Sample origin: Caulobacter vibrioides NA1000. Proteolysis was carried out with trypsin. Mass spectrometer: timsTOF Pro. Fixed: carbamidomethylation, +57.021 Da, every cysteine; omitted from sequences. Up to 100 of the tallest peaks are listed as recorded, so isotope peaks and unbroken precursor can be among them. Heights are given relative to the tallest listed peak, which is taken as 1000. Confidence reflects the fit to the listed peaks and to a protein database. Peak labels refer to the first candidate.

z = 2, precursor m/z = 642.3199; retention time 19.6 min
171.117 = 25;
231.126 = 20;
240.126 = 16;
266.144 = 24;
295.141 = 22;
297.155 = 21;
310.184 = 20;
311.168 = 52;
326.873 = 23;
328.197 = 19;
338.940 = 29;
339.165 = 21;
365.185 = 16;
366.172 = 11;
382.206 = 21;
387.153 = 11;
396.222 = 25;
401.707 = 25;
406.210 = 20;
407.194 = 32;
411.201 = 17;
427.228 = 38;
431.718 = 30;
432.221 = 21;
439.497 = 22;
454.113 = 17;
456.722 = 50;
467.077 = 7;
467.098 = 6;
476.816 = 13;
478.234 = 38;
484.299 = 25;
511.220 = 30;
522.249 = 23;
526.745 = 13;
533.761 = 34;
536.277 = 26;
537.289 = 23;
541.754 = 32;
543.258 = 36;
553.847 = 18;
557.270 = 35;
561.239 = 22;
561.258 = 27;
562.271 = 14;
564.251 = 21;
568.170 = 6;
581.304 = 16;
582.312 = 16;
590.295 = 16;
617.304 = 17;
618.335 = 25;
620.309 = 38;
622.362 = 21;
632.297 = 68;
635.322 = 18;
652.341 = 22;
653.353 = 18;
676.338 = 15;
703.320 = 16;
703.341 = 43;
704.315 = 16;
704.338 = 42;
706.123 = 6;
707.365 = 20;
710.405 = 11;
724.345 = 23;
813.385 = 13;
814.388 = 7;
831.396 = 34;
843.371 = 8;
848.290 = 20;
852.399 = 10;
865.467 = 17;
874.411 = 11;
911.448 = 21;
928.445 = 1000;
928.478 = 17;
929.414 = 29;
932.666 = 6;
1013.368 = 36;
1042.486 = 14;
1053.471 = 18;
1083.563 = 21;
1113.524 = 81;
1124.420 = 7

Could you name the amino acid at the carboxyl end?
Arginine, symbol R.

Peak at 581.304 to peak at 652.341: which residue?
It works out to 71.037, which fits alanine (A) (residue mass 71.037).

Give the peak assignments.
int. PQA (297.155) | b_4-NH3 (339.165) | int. AAED (387.153) | int. LANP (396.222) | y_8-H2O^2 (407.194) | int. ANPQ (411.201) | y_5-H2O (543.258) | y_11^2 (557.270) | y_5 (561.258) | b_6 (581.304) | y_6 (632.297) | b_7-NH3 (635.322) | b_7 (652.341) | y_7 (703.341) | y_8-H2O (813.385) | y_8-H2O+i (814.388) | y_8 (831.396) | y_9 (928.445) | y_10 (1042.486) | y_11 (1113.524)

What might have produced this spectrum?
GLANPQAAEDAAR (prob. 99%)

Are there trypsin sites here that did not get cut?
Zero missed sites.